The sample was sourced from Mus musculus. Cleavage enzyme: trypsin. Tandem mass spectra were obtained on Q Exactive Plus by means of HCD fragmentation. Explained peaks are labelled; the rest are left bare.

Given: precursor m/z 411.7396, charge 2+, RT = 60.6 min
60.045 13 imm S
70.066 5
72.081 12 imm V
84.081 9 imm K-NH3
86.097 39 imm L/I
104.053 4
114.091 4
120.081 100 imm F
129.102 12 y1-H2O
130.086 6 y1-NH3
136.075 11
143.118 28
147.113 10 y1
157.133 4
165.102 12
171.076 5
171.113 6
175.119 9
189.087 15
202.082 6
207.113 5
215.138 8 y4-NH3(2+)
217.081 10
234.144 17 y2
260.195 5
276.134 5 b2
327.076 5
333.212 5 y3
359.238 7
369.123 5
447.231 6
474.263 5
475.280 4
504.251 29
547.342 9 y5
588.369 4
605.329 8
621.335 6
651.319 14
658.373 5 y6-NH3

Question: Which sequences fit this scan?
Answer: FQTLVSK - good

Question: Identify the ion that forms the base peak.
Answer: It is imm F at m/z 120.081: the immonium ion of phenylalanine.

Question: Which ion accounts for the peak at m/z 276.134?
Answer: Peak at m/z 276.134, assigned b2: the first 2 residues (FQ), charge 1+.

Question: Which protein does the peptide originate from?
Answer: Cryptochrome-1 (Cry1, P97784), residues 153 to 159.

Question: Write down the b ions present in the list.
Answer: b2.